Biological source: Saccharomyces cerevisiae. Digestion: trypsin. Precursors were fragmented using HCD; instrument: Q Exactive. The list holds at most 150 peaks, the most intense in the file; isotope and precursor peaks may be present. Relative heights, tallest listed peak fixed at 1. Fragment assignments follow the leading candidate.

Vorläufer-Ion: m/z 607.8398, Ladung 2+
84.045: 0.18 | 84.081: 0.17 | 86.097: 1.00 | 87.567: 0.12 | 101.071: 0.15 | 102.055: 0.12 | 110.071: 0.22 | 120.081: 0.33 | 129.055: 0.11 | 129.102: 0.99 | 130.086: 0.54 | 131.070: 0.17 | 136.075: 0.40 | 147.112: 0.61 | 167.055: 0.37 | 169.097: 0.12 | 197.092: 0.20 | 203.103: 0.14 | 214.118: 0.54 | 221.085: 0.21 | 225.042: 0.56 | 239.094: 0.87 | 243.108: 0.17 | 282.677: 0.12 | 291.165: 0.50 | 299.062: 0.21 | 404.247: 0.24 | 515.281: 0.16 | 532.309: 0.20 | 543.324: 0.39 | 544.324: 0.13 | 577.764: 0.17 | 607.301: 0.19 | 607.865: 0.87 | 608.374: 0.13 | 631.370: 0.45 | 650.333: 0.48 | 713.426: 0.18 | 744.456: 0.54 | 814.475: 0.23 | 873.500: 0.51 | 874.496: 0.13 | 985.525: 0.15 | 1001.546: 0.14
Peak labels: immonium L/I 86.097; y1-H2O+ 129.102; y1+ 147.112; y7+ 744.456; y1-NH3+ 130.086; b2+ 214.118; y8+ 873.500; y3+ 291.165; y6+ 631.370; y4+ 404.247; y5+ 532.309; b2-NH3+ 197.092; immonium E-H2O 84.045; immonium K-NH3 84.081; int NQ 243.108; y5-NH3+ 515.281; immonium Q 101.071; y9+ 1001.546; y8+ isotope 874.496; immonium E 102.055
Candidate sequences: {"VNQELVQLGSK": 0.99}
PTMs: none
Monoisotopic mass: 1213.6667 Da
Precursor mass error: -1.3 ppm
Backbone bonds with an ion: 8 of 10
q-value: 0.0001
Protein: Protein NNF2 (NNF2, P53253)
Location: 846-856
Residues whose order the peaks leave open: V1-N2, G9-S10